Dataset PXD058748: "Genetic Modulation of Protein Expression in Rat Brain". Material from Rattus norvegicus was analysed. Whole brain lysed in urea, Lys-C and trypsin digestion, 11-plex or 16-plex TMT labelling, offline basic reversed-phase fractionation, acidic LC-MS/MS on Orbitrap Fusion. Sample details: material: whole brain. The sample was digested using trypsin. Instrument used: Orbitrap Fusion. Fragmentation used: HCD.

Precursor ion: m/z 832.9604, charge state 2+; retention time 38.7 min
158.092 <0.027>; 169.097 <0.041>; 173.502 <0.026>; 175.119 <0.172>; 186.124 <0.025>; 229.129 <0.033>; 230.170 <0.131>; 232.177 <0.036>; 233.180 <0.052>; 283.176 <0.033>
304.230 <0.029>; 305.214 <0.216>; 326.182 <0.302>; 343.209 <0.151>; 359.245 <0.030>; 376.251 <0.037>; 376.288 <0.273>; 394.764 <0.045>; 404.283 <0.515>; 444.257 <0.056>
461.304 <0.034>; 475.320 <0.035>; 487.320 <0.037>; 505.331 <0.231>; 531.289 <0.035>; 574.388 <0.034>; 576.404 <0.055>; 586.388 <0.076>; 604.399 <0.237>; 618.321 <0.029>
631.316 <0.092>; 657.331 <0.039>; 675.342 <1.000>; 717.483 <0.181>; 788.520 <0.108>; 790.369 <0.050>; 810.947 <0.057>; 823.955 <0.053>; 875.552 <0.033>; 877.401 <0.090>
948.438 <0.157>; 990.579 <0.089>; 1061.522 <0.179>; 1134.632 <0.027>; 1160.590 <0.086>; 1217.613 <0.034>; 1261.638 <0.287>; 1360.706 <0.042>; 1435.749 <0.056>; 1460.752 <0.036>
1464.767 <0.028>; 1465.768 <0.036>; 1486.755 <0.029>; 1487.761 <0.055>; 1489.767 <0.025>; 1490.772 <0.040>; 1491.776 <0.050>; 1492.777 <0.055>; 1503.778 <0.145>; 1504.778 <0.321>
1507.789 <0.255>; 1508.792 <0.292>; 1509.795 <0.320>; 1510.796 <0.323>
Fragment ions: y1-NH3 = 158.092 | internal PA = 169.097 | y1 = 175.119 | y2-NH3 = 229.129 | intact tag = 305.214 | y3-NH3 = 326.182 | y3 = 343.209 | a1 = 376.288 | b1 = 404.283 | y4 = 444.257 | b2-H2O = 487.320 | b2 = 505.331 | y5 = 531.289 | a3 = 576.404 | b3-H2O = 586.388 | b3 = 604.399 | y6 = 618.321 | y7-H2O = 657.331 | y7 = 675.342 | b4 = 717.483 | b5 = 788.520 | y8 = 790.369 | p-H2O^2+ = 823.955 | b6 = 875.552 | y9 = 877.401 | y10 = 948.438 | b7 = 990.579 | y11 = 1061.522 | b9 = 1134.632 | y12 = 1160.590 | y13 = 1261.638
Interpretation: [TMTpro]-VTVLASDGSSTPAR 99%
Chemical formula: C64[13C]7H122N18[15N]2O25
Precursor mass error: -0.2 ppm
Explained intensity: 63%
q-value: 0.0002
Protein: Protocadherin 9 (Pcdh9, A0A8I5ZK96)
Species: Rattus norvegicus
Precursor neutral mass: 1663.906 Da
Order not shown by the fragments: P12-A13